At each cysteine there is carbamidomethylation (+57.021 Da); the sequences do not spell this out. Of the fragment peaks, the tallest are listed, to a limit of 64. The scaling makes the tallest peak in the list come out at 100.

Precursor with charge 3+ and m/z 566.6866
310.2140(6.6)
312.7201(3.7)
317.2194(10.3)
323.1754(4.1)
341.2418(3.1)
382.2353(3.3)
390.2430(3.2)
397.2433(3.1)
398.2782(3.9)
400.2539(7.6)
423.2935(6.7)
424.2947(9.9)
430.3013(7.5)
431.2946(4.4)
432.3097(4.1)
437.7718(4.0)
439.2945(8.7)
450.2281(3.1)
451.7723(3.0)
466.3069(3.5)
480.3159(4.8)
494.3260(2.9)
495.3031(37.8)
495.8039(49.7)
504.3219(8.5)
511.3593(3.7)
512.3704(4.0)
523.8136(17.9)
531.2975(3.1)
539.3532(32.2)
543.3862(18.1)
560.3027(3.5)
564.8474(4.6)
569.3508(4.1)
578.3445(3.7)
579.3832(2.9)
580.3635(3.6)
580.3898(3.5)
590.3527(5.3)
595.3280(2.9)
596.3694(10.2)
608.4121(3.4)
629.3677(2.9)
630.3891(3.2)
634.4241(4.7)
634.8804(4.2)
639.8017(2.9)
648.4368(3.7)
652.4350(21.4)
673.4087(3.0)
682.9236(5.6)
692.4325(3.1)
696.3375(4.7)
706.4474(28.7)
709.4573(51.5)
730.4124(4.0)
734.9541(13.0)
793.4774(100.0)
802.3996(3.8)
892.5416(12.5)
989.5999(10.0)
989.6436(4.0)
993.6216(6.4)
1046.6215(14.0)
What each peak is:
m/z 317.22: y3
m/z 430.30: y4
m/z 543.39: y5
m/z 706.45: y6
m/z 793.48: y7
m/z 397.24: y7^2+
m/z 892.54: y8
m/z 989.60: y9
m/z 495.30: y9^2+
m/z 1046.62: y10
m/z 523.81: y10^2+
m/z 734.95: y14^2+
m/z 539.35: b5
m/z 652.44: b6
m/z 709.46: b7
m/z 578.34: b11^2+
m/z 634.88: b12^2+
m/z 437.77: y8-H2O^2+
m/z 634.42: b6-H2O
m/z 692.43: b7-NH3
m/z 511.36: a5
m/z 310.21: int. PVL
m/z 423.29: int. PVLI
m/z 480.32: int. PVLIG
m/z 560.30: int. PVSYL
Candidate sequences:
1. TKPVLIGPVSYLLLGK [almost certain]
Chemical formula: C82H140N18O20
Monoisotopic mass: 1697.0491 Da
Precursor error: -6.6 ppm
Share of listed intensity explained: 66%
Bond coverage: 10 of 15
Observed mass: 1697.038 Da
Order taken from the database: T1-K2, P3-L5, L14-K16

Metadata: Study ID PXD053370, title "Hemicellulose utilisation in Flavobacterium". Taxon: Flavobacterium sp. F52. Recorded for this sample: strain: DSM2064 (UW101); material: whole cells; medium: minimal A medium with xyloglucan. Proteins were cut into peptides with trypsin. The measurements were made on Orbitrap Fusion.